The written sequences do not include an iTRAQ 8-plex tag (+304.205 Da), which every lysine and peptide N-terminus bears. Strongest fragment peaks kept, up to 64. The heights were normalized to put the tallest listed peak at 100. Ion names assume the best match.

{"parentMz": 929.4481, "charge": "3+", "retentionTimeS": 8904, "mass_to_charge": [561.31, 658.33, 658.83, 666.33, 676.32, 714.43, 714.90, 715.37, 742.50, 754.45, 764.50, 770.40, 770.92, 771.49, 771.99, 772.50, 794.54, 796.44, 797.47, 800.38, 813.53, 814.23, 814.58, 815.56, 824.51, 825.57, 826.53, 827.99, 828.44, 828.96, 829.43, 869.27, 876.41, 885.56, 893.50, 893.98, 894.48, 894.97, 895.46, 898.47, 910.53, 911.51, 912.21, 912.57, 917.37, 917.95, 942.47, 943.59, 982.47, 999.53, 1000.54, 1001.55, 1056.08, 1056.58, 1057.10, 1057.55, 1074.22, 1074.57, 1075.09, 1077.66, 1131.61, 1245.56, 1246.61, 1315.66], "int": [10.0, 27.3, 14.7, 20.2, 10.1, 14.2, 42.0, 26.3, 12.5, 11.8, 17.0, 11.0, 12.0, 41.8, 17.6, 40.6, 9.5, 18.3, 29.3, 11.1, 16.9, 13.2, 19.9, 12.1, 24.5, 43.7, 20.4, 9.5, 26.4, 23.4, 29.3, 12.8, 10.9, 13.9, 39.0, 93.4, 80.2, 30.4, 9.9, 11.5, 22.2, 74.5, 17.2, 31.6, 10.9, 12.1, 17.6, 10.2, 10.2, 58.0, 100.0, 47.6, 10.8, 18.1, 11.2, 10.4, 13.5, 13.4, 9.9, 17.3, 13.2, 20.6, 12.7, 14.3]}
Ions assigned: y8 = 1000.54 | b12^2 = 893.98 | b14^2 = 999.53 | y8 isotope = 1001.55 | b10^2 = 771.49 | y5-H2O or b8^2 = 658.33 | b11^2 = 828.44 | y10 = 1245.56 | b13^2 = 942.47 | b8 = 1315.66 | y9 = 1131.61 | y10 isotope = 1246.61 | b5 = 876.41 | b15^2 = 1056.08 | y8-H2O or y16-H2O^2 = 982.47 | y5 = 676.32 | y4 = 561.31
Interpretation: EQQN[+0.9840]AFYEILNMPNLN[+0.9840]EEQR - 35%; EQ[+0.9840]QNAFYEILNMPNLN[+0.9840]EEQR - 20%; EQQ[+0.9840]NAFYEILNMPNLN[+0.9840]EEQR - 20%; EQQN[+0.9840]AFYEILNMPNLNEEQ[+0.9840]R - 5%
The doubt is over which residue is modified.
Neutral mass: 2785.322 Da

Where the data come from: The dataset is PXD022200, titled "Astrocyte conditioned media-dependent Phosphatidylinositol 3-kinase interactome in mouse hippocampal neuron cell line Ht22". Sample origin: Mus musculus. Conditions of this sample: strain: Ht22; material: cells; extract: PI3K p85 immunoprecipitate; mixed channels: astrocyte conditioned media x3, cell-free media x3, blocking-peptide negative control. Proteolytic enzyme: trypsin. Recorded with CID fragmentation (instrument: Orbitrap Fusion). Low-resolution MS/MS; allow 0.5 m/z on fragment masses.